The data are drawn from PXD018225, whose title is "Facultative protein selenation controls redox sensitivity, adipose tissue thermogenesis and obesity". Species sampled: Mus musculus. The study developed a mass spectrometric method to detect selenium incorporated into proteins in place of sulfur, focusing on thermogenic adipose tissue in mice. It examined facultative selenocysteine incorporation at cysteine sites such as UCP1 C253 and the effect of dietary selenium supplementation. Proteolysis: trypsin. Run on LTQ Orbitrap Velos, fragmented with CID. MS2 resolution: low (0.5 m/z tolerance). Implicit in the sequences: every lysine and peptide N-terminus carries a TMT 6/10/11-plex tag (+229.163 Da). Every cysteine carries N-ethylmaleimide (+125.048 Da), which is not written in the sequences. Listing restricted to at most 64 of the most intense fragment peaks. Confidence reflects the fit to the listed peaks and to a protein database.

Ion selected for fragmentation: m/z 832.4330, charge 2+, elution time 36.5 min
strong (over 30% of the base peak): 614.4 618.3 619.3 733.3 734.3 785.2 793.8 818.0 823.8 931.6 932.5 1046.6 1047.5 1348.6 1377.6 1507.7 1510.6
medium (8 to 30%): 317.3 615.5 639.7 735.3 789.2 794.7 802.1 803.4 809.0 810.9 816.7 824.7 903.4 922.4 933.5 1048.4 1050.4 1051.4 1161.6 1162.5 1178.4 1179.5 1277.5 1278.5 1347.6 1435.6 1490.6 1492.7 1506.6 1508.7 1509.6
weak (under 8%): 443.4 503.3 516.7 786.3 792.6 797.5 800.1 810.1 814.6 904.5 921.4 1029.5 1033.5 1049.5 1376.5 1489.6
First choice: SWDDTSEQVVLR
Confidence: confident, 99%
PTMs: only the fixed ones
Chemical formula: C69[13C]4H115N18[15N]O25
Calculated mass: 1662.8416 Da
Share of listed intensity explained: 32%
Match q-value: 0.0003
Neutral mass: 1662.851 Da
Order taken from the database: T5-S6
Labelled peaks: [(733.3, "b4+"), (618.3, "b3+"), (931.6, "y8+"), (1046.6, "y9+"), (823.8, "p-H2O++"), (614.4, "y5+"), (1050.4, "b7+"), (1178.4, "b8+"), (317.3, "b1+"), (903.4, "b6-H2O+"), (1161.6, "y10+"), (1347.6, "y11+"), (1277.5, "b9+"), (503.3, "b2+"), (921.4, "b6+"), (1489.6, "b11+"), (1033.5, "b7-NH3+"), (1029.5, "y9-NH3+"), (1376.5, "b10+")]